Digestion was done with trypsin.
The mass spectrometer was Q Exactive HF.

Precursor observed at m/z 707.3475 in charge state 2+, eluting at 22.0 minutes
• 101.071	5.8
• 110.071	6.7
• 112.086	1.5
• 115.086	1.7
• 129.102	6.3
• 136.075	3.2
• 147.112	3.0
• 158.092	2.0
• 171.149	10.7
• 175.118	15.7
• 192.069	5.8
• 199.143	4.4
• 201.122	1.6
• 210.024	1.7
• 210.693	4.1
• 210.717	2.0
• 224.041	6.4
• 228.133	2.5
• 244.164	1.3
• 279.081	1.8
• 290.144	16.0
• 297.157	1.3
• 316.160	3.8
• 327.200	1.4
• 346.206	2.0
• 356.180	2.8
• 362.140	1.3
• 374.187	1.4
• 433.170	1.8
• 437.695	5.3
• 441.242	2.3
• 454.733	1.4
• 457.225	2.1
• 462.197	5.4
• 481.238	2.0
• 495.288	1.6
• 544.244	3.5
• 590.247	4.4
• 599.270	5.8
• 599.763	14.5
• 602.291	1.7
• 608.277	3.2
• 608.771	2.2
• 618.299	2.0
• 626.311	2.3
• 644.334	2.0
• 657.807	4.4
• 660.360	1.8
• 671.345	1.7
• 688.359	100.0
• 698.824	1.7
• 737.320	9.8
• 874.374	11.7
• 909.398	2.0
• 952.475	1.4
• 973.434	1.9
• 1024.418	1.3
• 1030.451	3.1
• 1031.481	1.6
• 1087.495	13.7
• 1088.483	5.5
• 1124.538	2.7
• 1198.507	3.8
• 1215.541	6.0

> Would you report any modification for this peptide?
None to report.

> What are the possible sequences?
VVQGGVHFQGDDR
Assignment confidence: 99%

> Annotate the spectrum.
175.118: y1 +R; 290.144: y2 +D; 462.197: y4 +GD; 590.247: y5 +Q; 737.320: y6 +F; 874.374: y7 +H; 437.695: y7(2+); 973.434: y8 +V; 1030.451: y9 +G; 1087.495: y10 +G; 544.244: y10(2+); 1215.541: y11 +Q; 608.277: y11(2+); 657.807: y12(2+) +V; 199.143: b2 +VV; 327.200: b3 +Q; 441.242: b5 +GG; 1124.538: b11; 158.092: y1-NH3; 1198.507: y11-NH3; 599.270: y11-H2O(2+); 599.763: y11-NH3(2+); 171.149: a2; 698.824: precursor-NH3(2+); 228.133: int(VQ); 101.071: imm Q; 110.071: imm H; 112.086: imm R-NH3

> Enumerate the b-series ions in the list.
b2, b3, b5 and b11.

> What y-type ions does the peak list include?
y1, y2, y4, y5, y6, y7, y8, y9, y10, y11 and y12.

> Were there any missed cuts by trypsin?
No, none.